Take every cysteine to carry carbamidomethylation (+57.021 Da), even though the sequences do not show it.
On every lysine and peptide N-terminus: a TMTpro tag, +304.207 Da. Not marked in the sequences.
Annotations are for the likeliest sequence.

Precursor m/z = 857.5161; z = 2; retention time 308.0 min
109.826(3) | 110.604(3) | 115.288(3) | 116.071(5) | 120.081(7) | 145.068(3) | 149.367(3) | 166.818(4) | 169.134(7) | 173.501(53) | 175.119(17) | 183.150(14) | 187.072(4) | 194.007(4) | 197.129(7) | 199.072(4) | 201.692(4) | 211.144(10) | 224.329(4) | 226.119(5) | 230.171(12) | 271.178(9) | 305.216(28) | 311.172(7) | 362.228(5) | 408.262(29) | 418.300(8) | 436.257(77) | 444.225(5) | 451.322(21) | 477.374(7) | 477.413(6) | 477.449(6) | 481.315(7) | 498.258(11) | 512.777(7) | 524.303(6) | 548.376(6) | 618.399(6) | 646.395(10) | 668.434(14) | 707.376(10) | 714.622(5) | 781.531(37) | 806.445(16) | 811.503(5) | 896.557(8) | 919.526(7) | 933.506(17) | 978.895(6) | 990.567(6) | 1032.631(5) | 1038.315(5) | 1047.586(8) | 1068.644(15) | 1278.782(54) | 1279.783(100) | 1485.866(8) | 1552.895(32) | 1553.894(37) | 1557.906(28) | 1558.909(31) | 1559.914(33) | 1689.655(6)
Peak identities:
175.119	y1
781.531	y7
896.557	y8
1068.644	y10
1278.782	y12
436.257	b1
646.395	b3
933.506	b6
271.178	y2-NH3
481.315	y4-NH3
408.262	a1
618.399	a3
498.258	internal PITAD
305.216	whole tag
First choice: MPITADLVAPILR
ID confidence: firm, 99%
Not ruled out: none
PTMs: only the fixed ones
Chemical formula: C72[13C]7H137N17[15N]2O20S
Explained intensity: 35%
Backbone bonds with an ion: 5 of 12
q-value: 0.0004
Organism: Mus musculus
Stretches of unproven order: P2-I3, T4-A5, L7-L12

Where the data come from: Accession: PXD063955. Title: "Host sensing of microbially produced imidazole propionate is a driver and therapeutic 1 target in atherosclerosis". Species of origin: Mus musculus. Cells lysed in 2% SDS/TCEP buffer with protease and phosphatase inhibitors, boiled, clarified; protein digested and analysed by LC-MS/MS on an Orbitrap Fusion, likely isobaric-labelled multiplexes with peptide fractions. Proteins were cut into peptides with trypsin. The instrument in this experiment was Orbitrap Fusion; ions were fragmented by HCD.